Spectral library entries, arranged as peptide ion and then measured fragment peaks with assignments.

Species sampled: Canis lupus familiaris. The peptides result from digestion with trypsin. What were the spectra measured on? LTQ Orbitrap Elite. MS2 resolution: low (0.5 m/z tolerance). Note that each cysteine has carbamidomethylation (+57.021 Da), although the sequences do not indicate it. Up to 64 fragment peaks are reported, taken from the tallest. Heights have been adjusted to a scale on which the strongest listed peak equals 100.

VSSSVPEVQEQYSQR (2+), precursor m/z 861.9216
```text
	337.1 ... 4
	390.3 ... 4 y3
	424.2 ... 7
	432.2 ... 9 a5
	433.3 ... 5
	434.4 ... 5
	442.3 ... 8 b5-18
	460.3 ... 9 b5
	461.2 ... 6
	483.3 ... 7
	520.3 ... 15
	530.3 ... 5
	553.3 ... 5 y4
	581.4 ... 6
	599.3 ... 6
	632.5 ... 25 y10(2+)
	634.3 ... 5
	649.3 ... 7
	650.3 ... 8
	680.4 ... 6
	681.7 ... 10 y11(2+) or y5
	686.3 ... 6 b7
	697.0 ... 12
	698.5 ... 5
	726.3 ... 5
	732.6 ... 6
	746.4 ... 6
	747.4 ... 5
	759.8 ... 4
	770.5 ... 6
	780.6 ... 4
	797.6 ... 5
	798.6 ... 5
	800.5 ... 5
	804.8 ... 36
	805.6 ... 7
	809.4 ... 7
	810.4 ... 6
	812.7 ... 9 y14(2+)
	817.4 ... 11
	818.5 ... 14
	826.4 ... 9
	827.4 ... 4
	828.5 ... 5
	833.5 ... 18
	835.7 ... 10
	839.4 ... 4
	843.3 ... 27
	844.4 ... 62
	845.4 ... 19
	853.0 ... 5 parent-18(2+)
	938.4 ... 11 y7
	939.5 ... 5 y7 iso1
	963.1 ... 5
	984.4 ... 5
	987.8 ... 9
	991.5 ... 4
	1016.2 ... 5
	1023.8 ... 5
	1037.5 ... 6 y8
	1038.6 ... 4 y8 iso1
	1263.7 ... 100 y10
	1264.7 ... 47 y10 iso1
	1265.6 ... 6
```
How sure: high

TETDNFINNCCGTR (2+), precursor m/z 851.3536
```text
	478.2 ... 6
	493.3 ... 12 y4
	527.2 ... 5
	544.3 ... 5 b5-17
	561.1 ... 7 b5
	573.3 ... 5
	590.3 ... 5
	622.4 ... 7
	640.3 ... 5
	653.3 ... 17 y5
	655.3 ... 6
	659.5 ... 5
	690.2 ... 11 b6-18
	691.3 ... 17 b6-17
	708.4 ... 8 b6
	719.0 ... 7
	721.4 ... 7
	722.5 ... 6
	728.3 ... 5
	735.5 ... 7
	736.5 ... 16 y12(2+)
	767.4 ... 32 y6
	768.3 ... 11 y6 iso1
	770.2 ... 5
	786.1 ... 13
	791.8 ... 5
	793.2 ... 9
	802.7 ... 5
	803.6 ... 9
	804.3 ... 11 b7-17
	808.4 ... 6
	815.7 ... 9
	817.5 ... 9
	819.1 ... 9
	821.5 ... 8 b7
	822.5 ... 5 b7 iso1
	823.4 ... 6
	826.4 ... 5
	828.8 ... 13
	829.7 ... 11
	832.3 ... 19
	833.6 ... 43
	834.3 ... 20
	841.5 ... 8
	842.4 ... 5
	866.7 ... 7
	881.3 ... 100 y7
	882.4 ... 19 y7 iso1
	935.5 ... 9 b8
	977.4 ... 7 y8-17
	994.4 ... 59 y8
	995.5 ... 13 y8 iso1
	1049.6 ... 8 b9
	1082.4 ... 5
	1141.5 ... 22 y9
	1142.6 ... 9 y9 iso1
	1143.8 ... 5
	1158.5 ... 5
	1161.5 ... 7
	1209.4 ... 5
	1255.5 ... 7 y10
	1256.6 ... 8
	1370.7 ... 8 y11
	1526.7 ... 5
```
How sure: high

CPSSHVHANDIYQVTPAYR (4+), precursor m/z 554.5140
```text
	242.2 ... 6
	260.1 ... 6
	274.1 ... 26
	327.2 ... 5
	337.2 ... 8
	347.6 ... 5
	361.3 ... 6
	369.9 ... 6
	374.2 ... 12
	408.6 ... 8
	409.3 ... 6 y3
	417.7 ... 82 y7(2+)
	438.3 ... 5
	439.6 ... 6
	440.3 ... 5
	464.2 ... 9
	466.7 ... 7
	474.3 ... 6
	499.3 ... 11 y8(2+)
	500.4 ... 5
	506.2 ... 21 y4
	511.6 ... 9
	516.2 ... 7
	527.9 ... 5
	532.9 ... 9
	536.4 ... 13
	537.2 ... 11
	540.0 ... 5
	541.8 ... 16
	545.1 ... 32
	545.8 ... 22
	564.6 ... 7
	570.6 ... 31 b15(3+)
	589.1 ... 6
	600.3 ... 5
	607.4 ... 18 y5
	609.6 ... 28 b11(2+)
	610.4 ... 7
	619.4 ... 6
	627.4 ... 5
	638.3 ... 5
	658.4 ... 5
	691.2 ... 7
	691.9 ... 5
	702.0 ... 5
	706.4 ... 19 y6
	707.5 ... 6 y6 iso1
	709.7 ... 16
	710.4 ... 9
	719.1 ... 8
	721.9 ... 6
	755.4 ... 39 b13(2+)
	757.4 ... 5
	761.4 ... 6
	805.1 ... 6
	832.4 ... 6
	834.4 ... 100 y7
	835.3 ... 11 y7 iso1
	848.2 ... 6
	855.4 ... 5 b15(2+)
	856.4 ... 6
	865.4 ... 6
	892.4 ... 5 y15(2+)
	893.4 ... 6
```
How sure: high